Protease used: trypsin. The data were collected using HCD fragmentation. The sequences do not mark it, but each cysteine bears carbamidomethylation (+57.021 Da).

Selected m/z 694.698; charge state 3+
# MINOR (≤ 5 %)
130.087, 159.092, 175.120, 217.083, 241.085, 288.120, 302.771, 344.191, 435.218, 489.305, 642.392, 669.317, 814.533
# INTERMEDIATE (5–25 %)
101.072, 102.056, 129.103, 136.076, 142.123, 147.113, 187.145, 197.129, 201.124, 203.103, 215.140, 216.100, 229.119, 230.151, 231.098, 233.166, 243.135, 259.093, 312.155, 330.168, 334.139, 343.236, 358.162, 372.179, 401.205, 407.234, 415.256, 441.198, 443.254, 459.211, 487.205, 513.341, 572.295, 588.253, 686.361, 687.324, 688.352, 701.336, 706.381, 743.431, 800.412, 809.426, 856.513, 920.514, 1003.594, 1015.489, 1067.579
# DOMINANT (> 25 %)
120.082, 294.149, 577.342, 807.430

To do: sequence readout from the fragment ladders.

Precursor m/z 694.698 at 3+ works out to 2081.072 Da neutral mass.

y series, read from the C-terminus, starting from water plus a proton (19.018):
y1 147.113: +128.095 = K
y2 294.149: +147.036 = M(+15.99)
y3 407.234: +113.085 = L/I
y5 577.342: +170.108 = a gap consistent with A + V, or G + L/I
y6 706.381: +129.039 = E
y7 807.430: +101.049 = T
y8 920.514: +113.084 = L/I
y9 1067.579: +147.065 = F
Between the last y ion and the whole peptide (MH+): 1014.50 = residues left unassigned

b series, read from the N-terminus, beginning at a proton (1.007):
b2 215.140: +214.133 = a gap consistent with L/I + T
b3 330.168: +115.028 = D
b4 443.254: +113.086 = L/I
b5 572.295: +129.041 = E
b6 701.336: +129.041 = E
b7 800.412: +99.076 = V
b9 1015.489: +215.077 = a gap consistent with N + T, or Q + S

Partial sequence: {214.133}DLEEV{215.077}FLTE{170.108}LM[Oxidation]K. L is written for L/I.

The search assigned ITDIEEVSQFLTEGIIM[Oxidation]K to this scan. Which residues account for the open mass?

214.133 = IT (calculated 214.132)
215.077 = SQ (calculated 215.091)
170.108 = GI (calculated 170.106)
Whole peptide: calculated 2081.060 Da, measured 2081.072.

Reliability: 99%
Labelled peaks: 120.082 is imm(F) | 807.430 is y(7)+ | 294.149 is y(2)+ | 577.342 is y(5)+ | 743.431 is y(7)-CH4SO+ | 407.234 is y(3)+ | 215.140 is b(2)+ | 330.168 is b(3)+ | 187.145 is a(2)+ | 701.336 is b(6)+ | 216.100 is internal SQ | 706.381 is y(6)+ | 800.412 is b(7)+ | 920.514 is y(8)+ | 201.124 is internal DI-CO | 312.155 is b(3)-H2O+ | 513.341 is y(5)-CH4SO+ | 856.513 is y(8)-CH4SO+ | 147.113 is y(1)+ | 129.103 is y(1)-H2O+ | 343.236 is y(3)-CH4SO+ | 572.295 is b(5)+ | 459.211 is internal TDIE | 243.135 is internal IE | 358.162 is internal DIE | 197.129 is b(2)-H2O+ | 230.151 is y(2)-CH4SO+ | 487.205 is internal DIEE | 443.254 is b(4)+ | 231.098 is internal TE | 101.072 is imm(Q) | 1067.579 is y(9)+ | 259.093 is internal EE | 372.179 is internal IEE | 229.119 is internal DI | 401.205 is internal LTEG | 415.256 is a(4)+ | 1015.489 is b(9)+ | 203.103 is internal TE-CO | 102.056 is imm(E) | 130.087 is y(1)-NH3+ | 217.083 is internal TD | 288.120 is internal TEG | 241.085 is internal EE-H2O